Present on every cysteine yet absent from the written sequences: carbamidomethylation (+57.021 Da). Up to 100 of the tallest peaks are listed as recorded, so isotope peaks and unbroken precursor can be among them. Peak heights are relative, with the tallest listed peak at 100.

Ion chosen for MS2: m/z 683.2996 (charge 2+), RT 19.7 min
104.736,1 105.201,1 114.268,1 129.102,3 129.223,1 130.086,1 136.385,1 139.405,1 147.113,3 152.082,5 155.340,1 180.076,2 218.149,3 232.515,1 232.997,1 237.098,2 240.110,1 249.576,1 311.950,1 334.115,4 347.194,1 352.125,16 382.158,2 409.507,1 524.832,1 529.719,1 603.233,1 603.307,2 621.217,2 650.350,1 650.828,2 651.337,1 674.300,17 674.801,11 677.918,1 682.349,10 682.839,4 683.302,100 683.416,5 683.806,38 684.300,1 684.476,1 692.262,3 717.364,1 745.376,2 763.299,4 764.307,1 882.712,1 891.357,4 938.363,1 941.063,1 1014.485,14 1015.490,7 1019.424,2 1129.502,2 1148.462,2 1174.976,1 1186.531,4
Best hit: (ac)-HGDPGDAAQQEAK
Probability: 99%
Runners-up: none
Modified residues: acetylation on the N-terminus
Calculated mass: 1364.5957 Da
Matched intensity: 84%
Protein match: Programmed cell death protein 5 (PDCD5, O14737)
Taxon: Homo sapiens
Peaks accounted for:
p++: 683.302
p++ iso1: 683.806
p-H2O++: 674.300
b3: 352.125
y10: 1014.485
p-H2O++ iso1: 674.801
y10 iso1: 1015.490
a1: 152.082
b3-H2O: 334.115
y12: 1186.531
b9: 891.357
b8: 763.299
y1: 147.113
y2: 218.149
y1-H2O: 129.102
b7: 692.262
b2: 237.098
b11: 1148.462
b6: 621.217
y7: 745.376
y11: 1129.502
b8++: 382.158
b1: 180.076
y5: 603.307
b10: 1019.424
y1-NH3: 130.086
y3: 347.194
b8 iso1: 764.307

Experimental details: The sample under study is from Homo sapiens. Cleaved with trypsin. The experiment used HCD for fragmentation.